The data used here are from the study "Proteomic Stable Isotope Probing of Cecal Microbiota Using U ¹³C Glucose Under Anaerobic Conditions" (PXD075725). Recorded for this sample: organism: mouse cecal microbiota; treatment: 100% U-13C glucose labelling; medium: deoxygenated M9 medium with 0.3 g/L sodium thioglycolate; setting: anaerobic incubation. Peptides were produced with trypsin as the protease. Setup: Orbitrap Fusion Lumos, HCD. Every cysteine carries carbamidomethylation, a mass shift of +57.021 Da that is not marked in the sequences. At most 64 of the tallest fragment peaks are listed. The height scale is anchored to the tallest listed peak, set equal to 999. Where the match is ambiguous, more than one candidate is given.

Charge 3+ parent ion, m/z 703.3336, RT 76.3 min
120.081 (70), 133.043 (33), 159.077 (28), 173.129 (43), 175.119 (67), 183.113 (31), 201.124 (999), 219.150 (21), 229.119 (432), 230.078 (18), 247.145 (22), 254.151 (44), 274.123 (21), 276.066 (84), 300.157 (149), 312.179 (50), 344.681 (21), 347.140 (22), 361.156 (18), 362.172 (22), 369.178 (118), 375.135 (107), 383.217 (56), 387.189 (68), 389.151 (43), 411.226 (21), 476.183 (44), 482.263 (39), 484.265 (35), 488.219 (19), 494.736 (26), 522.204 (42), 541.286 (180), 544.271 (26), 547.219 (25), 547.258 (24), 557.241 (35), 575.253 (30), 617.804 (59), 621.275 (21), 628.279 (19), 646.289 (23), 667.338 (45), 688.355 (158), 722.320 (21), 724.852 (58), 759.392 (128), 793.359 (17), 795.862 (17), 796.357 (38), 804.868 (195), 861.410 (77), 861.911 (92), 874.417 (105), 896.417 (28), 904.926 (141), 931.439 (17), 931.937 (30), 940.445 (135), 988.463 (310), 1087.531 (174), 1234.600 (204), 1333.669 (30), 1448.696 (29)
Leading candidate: DLASLCDVFVNDAFGTAHR
Conf.: near certain
Chemical formula: C91H138N26O30S
Theoretical neutral mass: 2106.9793 Da
Precursor error: -0.2 ppm
Matched intensity: 89%
Bonds covered: 17 of 18
Order not fixed by the main ion series: D1-L2
Peak identities:
120.081	imm(F)
133.043	imm(C(cam))
159.077	int AS
175.119	y1
201.124	a2
219.150	int VF-CO
229.119	b2
230.078	int ND
247.145	int VF
274.123	int LC
276.066	int CD
300.157	b3
312.179	y2
344.681	y6++
361.156	int SLC
362.172	int DVF
369.178	b4-H2O
375.135	int CDV
383.217	y3
387.189	b4
389.151	int LCD
476.183	int SLCD
482.263	b5-H2O
484.265	y4
488.219	int LCDV
494.736	y9++
522.204	int CDVF
541.286	y5
544.271	y10++
617.804	y11++
667.338	y12++
688.355	y6
724.852	y13++
759.392	y7
795.862	y14-H2O++
796.357	y14-NH3++
804.868	y14++
861.410	y15++
861.911	y15++ isotope
874.417	y8
896.417	y16-NH3++
904.926	y16++
931.439	y17-H2O++
931.937	y17-NH3++
940.445	y17++
988.463	y9
1087.531	y10
1333.669	y12
1448.696	y13